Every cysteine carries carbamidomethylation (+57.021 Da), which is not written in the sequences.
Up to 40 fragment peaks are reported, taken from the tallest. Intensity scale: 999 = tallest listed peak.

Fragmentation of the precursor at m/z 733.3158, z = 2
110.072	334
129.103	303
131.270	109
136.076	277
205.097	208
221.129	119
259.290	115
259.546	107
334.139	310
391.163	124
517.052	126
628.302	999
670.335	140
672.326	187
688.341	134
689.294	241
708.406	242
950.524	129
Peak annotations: imm. H = 110.072; b3 = 334.139; y6-CH4SO = 688.341
Call: M[Oxidation]SVHDQEM[Oxidation]MIGR [very low]; or M[Oxidation]SVHDQEMM[Oxidation]IGR [very low]; or MSVHDQEM[Oxidation]M[Oxidation]IGR [very low]
Positional isomers that this scan does not fully resolve.

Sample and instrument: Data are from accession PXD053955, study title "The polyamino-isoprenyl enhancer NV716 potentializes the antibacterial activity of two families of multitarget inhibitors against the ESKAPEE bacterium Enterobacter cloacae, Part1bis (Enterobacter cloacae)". The biological source of the sample is Enterobacter cloacae. Experimental condition: strain: ATCC 23355; material: cell lysate; extract: streptavidin enrichment of click-labelled proteins. Peptides were generated by digestion with trypsin. Data acquired on Q Exactive Plus. Multiply charged fragments may be listed at their singly charged m/z, since the data were charge-deconvoluted.